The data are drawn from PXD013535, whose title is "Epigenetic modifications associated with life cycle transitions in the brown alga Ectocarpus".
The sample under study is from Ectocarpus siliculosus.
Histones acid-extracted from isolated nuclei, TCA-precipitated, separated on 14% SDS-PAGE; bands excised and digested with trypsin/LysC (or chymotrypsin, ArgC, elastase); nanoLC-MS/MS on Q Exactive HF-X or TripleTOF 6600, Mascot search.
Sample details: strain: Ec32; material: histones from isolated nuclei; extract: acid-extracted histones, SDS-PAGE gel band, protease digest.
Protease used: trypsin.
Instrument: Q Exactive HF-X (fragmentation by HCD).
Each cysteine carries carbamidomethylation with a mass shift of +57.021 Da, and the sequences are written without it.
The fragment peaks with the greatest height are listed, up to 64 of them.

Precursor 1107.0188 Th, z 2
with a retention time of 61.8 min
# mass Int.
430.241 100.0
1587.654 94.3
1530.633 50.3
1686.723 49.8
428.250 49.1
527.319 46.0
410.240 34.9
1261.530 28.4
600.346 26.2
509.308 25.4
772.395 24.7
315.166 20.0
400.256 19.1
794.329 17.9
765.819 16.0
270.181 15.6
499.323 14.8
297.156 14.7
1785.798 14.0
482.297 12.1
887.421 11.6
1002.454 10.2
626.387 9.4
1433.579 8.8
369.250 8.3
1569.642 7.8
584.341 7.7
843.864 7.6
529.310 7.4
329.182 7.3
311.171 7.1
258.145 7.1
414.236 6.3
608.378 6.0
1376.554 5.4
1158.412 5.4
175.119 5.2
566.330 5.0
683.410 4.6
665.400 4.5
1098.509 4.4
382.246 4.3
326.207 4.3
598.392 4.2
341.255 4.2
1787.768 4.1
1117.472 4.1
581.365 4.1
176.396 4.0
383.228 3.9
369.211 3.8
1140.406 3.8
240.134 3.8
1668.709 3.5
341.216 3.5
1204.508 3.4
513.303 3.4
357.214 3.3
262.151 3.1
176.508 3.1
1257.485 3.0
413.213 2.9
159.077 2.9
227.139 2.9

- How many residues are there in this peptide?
  It contains 24 residues.

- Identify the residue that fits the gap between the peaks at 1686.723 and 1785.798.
  The gap comes to 99.075. The residue that fits is valine (V), residue mass 99.068.

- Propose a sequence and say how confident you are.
  SAVGLVVGPGDGSDDDGDAVPASR
Match probability: 0.99

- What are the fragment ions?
  y1 = 175.119, y2 = 262.151, y4 = 430.241, y5 = 529.310, y6 = 600.346, y8 = 772.395, y9 = 887.421, y10 = 1002.454, y11 = 1117.472, y12 = 1204.508, y13 = 1261.530, y14 = 1376.554, y15 = 1433.579, y16 = 1530.633, y16 2+ = 765.819, y17 = 1587.654, y17 2+ = 794.329, y18 = 1686.723, y18 2+ = 843.864, y19 = 1785.798, b2 = 159.077, b3 = 258.145, b4 = 315.166, b5 = 428.250, b6 = 527.319, b7 = 626.387, b8 = 683.410, y4-NH3 = 413.213, y17-H2O = 1569.642, y18-H2O = 1668.709, b3-H2O = 240.134, b4-H2O = 297.156, b5-H2O = 410.240, b6-H2O = 509.308, b7-H2O = 608.378, b8-H2O = 665.400, a5 = 400.256, a6 = 499.323, a7 = 598.392, p-NH3 2+ = 1098.509, internal VGL = 270.181, internal VGPG = 311.171, internal AVGL = 341.216, internal VGLV = 369.250

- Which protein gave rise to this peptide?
  Uncharacterized protein (Esi_0000_0239, D8LB46), residues 117 to 140.

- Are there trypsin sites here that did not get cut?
  Zero missed sites.

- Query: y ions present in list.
  y1, y2, y4, y5, y6, y8, y9, y10, y11, y12, y13, y14, y15, y16, y17, y18 and y19.